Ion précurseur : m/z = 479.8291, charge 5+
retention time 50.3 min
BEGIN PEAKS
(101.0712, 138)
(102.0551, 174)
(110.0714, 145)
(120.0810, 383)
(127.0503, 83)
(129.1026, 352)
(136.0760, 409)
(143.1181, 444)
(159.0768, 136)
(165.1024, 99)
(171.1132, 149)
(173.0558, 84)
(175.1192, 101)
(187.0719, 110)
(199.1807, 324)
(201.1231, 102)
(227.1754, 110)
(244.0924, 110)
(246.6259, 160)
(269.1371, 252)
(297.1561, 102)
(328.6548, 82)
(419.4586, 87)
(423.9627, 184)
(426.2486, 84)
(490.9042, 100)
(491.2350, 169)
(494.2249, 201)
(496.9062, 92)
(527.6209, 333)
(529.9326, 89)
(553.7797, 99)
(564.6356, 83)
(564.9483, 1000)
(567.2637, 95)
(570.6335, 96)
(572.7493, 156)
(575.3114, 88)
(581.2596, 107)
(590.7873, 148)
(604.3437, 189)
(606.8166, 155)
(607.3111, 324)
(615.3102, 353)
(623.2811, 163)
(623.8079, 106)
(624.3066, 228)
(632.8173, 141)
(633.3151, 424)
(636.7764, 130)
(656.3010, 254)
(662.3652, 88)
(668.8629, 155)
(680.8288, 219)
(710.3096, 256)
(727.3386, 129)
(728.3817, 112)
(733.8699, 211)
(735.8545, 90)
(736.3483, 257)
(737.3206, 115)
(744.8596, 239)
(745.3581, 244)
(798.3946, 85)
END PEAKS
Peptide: SKDYAGDAVQNIKDYAN[Deamidated]DAAHK [85%]; alternatively another sequence or form [15%]
Calculated monoisotopic mass: 2394.1088 Da
Mass error: +0.1 ppm
Intensity explained: 30%
Cleavages seen: 9 of 21
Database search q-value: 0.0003
Observed mass: 2394.109 Da
Peak assignments:
  426.2486 y4+
  656.3010 y6+
  328.6548 y6++
  727.3386 y7+
  567.2637 y10++
  623.8079 y11++
  680.8288 y12++
  744.8596 y13++
  496.9062 y13+++
  529.9326 y14+++
  494.2249 b4+
  129.1026 y1-H2O+
  710.3096 y7-NH3+
  735.8545 y13-H2O++
  736.3483 y13-NH3++
  244.0924 internal AGD
  101.0712 immonium Q
  110.0714 immonium H
  136.0760 immonium Y
  745.3581 y13++ M+1

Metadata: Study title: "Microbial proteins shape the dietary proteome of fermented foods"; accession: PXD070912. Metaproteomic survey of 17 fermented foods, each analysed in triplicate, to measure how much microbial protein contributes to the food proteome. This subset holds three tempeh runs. The sample: material: tempeh; extract: SDS lysate, S-Trap tryptic peptides. Cleavage enzyme: trypsin. Instrument and fragmentation method: Orbitrap Exploris 480, HCD.